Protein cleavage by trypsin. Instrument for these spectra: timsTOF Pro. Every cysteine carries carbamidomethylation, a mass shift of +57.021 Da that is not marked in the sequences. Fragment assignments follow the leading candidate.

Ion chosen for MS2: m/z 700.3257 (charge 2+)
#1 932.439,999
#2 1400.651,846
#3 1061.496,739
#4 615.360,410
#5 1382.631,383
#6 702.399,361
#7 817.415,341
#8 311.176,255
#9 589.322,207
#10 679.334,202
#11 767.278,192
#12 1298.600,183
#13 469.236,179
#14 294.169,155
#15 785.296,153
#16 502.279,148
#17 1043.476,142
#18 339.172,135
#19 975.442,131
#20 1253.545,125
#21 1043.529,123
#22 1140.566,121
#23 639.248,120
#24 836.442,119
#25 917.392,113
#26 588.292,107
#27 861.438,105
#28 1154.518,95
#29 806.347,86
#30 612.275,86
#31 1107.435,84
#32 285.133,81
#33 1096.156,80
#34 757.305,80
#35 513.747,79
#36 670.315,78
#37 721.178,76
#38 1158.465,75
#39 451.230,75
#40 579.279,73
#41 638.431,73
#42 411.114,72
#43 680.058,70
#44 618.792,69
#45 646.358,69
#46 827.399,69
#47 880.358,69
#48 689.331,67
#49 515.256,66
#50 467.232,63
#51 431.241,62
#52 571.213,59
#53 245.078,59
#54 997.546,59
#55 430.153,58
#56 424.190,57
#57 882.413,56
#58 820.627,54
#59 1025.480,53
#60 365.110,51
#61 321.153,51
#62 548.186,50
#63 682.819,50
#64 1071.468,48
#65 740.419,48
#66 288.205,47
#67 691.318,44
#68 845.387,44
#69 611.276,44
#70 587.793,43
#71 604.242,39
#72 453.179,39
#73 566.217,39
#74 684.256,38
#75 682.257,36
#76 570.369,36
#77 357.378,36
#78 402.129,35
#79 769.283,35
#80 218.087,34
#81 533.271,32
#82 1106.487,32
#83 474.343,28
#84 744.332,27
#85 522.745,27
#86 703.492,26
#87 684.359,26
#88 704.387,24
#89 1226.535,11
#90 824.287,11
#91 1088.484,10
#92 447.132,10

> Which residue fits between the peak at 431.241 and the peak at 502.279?
A difference of 71.038 is observed; it matches alanine (A), residue mass 71.037.

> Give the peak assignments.
y3 +HFK 431.241
y4 +A 502.279
y5 +L 615.360
y6 +S 702.399
y7 +D 817.415
y8 +D 932.439
y9 +E 1061.496
y10 2+ +L 587.793
b3 +[Gln->pyro-Glu]-QNL 339.172
b7 785.296
b10 +LAH 1106.487
b11 +F 1253.545
y9-H2O 1043.476
y9-NH3 2+ 522.745
y10-NH3 2+ 579.279
b3-H2O 321.153
b5-NH3 566.217
b7-H2O 767.278
b8-H2O 880.358
b10-H2O 1088.484
a3 311.176
a7 757.305
precursor-H2O 2+ 691.318
internal-ED 245.078
internal-HF 285.133

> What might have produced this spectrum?
1. [Gln->pyro-Glu]-QNLEDDSLAHFK	confident

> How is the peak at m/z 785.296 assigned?
m/z 785.296, ion b7, the first 7 residues (QNLEDDS), charge 1+.

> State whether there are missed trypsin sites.
There are none.

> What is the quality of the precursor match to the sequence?
Computed m/z 700.3281, giving -3.4 ppm error.

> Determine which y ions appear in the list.
y3, y4, y5, y6, y7, y8, y9 and y10.